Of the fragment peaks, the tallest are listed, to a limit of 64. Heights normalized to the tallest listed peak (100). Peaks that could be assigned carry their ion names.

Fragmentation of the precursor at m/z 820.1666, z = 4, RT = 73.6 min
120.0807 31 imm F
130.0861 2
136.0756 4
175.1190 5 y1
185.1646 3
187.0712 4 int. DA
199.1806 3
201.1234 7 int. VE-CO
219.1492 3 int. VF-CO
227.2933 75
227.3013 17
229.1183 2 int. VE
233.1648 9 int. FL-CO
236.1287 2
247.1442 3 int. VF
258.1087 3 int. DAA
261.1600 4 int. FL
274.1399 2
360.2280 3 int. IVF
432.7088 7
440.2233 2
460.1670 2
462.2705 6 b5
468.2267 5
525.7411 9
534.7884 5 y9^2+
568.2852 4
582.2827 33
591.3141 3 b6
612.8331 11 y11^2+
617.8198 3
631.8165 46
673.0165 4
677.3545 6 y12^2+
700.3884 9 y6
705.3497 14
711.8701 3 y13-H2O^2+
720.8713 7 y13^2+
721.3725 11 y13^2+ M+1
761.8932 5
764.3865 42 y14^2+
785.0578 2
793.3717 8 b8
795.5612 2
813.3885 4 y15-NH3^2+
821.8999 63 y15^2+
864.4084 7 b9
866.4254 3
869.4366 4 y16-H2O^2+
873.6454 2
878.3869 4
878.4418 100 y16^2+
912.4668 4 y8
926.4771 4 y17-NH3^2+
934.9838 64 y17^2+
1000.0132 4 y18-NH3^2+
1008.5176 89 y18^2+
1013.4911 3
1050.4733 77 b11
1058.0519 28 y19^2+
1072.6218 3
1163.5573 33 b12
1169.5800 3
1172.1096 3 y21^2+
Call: PPPAVESDAADIVFLIDSSEGVRPDGFAHIR
Assignment confidence: almost certain
Other contenders: nothing close
Mods: none; Theoretical neutral mass: 3276.6415 Da; Precursor error: -1.3 ppm; Matched intensity: 72%; Cleavages seen: 19 of 30; Protein match: Collagen alpha-3(VI) chain (COL6A3, P12111); Residues: 1426-1456; Peptide ends: one end was not made by the enzyme; Residues whose order the peaks leave open: P1-V5, S7-D8, G21-V22, P24-D25, G26-I30

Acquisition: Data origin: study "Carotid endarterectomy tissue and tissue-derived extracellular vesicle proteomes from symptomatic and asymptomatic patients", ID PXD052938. The sample was sourced from Homo sapiens. Enzyme: trypsin. The instrument was Orbitrap Exploris 480, and the fragmentation method was HCD.